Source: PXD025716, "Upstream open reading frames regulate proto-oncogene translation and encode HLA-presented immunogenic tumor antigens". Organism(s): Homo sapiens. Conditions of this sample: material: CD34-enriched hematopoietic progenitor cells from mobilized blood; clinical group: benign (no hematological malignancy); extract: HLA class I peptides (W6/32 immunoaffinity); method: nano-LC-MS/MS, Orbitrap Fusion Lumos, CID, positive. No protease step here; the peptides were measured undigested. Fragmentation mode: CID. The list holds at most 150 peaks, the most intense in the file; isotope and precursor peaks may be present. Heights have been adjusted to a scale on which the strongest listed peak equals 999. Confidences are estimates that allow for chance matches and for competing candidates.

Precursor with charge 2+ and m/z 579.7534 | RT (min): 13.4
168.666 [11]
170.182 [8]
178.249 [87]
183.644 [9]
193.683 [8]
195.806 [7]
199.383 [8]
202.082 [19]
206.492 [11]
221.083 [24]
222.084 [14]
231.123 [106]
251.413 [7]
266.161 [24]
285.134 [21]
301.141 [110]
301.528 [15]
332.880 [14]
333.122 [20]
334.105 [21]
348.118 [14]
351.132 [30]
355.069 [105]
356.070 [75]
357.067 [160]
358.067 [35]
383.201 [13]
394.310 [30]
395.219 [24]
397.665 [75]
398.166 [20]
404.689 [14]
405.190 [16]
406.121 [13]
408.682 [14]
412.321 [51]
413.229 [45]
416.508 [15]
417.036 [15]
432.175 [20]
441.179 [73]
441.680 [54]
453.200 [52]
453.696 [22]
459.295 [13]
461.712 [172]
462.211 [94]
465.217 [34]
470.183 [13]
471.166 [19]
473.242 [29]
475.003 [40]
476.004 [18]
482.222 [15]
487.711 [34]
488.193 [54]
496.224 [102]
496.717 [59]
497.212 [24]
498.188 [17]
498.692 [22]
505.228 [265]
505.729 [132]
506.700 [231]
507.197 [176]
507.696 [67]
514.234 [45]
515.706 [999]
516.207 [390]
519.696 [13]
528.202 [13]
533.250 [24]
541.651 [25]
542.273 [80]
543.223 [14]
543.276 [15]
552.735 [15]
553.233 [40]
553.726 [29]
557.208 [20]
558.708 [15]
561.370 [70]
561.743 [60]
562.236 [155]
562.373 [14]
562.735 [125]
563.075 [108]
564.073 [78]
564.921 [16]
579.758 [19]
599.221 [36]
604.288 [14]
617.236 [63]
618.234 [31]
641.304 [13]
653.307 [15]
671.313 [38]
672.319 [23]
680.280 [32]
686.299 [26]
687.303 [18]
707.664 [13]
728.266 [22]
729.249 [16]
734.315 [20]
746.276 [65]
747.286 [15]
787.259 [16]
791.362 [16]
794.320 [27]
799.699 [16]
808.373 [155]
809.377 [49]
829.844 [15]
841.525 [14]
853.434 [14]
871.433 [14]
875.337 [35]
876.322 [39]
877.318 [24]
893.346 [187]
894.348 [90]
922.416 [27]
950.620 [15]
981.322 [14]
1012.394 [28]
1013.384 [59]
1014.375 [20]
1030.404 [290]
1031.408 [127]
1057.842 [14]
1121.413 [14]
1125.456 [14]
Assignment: KHFEEHNSM, 99%
Modified residues: none
Error: -0.1 ppm
Intensity explained: 59%
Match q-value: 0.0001
From protein: Nucleolar and spindle-associated protein 1 (NUSAP1, Q9BXS6)
Observed mass: 1157.492 Da
Order taken from the database: none
Peaks accounted for: 202.082 internal-NS, 266.161 b2, 285.134 internal-HF, 333.122 y3-H2O, 334.105 y3-NH3, 351.132 y3, 395.219 b3-H2O, 404.689 b6++, 413.229 b3, 453.200 b7-NH3++, 461.712 b7++, 462.211 b7++ isotope, 470.183 y4-H2O, 471.166 y4-NH3, 488.193 y4, 496.224 b8-H2O++, 496.717 b8-NH3++, 505.228 b8++, 505.729 b8++ isotope, 506.700 y8-H2O++, 515.706 y8++, 516.207 y8++ isotope, 542.273 b4, 543.223 internal-HFEE, 543.276 b4 isotope, 599.221 y5-H2O, 617.236 y5, 618.234 y5 isotope, 653.307 b5-H2O, 671.313 b5, 672.319 b5 isotope, 728.266 y6-H2O, 729.249 y6-NH3, 746.276 y6, 747.286 y6 isotope, 808.373 b6, 809.377 b6 isotope, 875.337 y7-H2O, 876.322 y7-NH3, 877.318 y7-NH3 isotope, 893.346 y7, 894.348 y7 isotope, 922.416 b7, 1012.394 y8-H2O, 1013.384 y8-NH3, 1030.404 y8, 1031.408 y8 isotope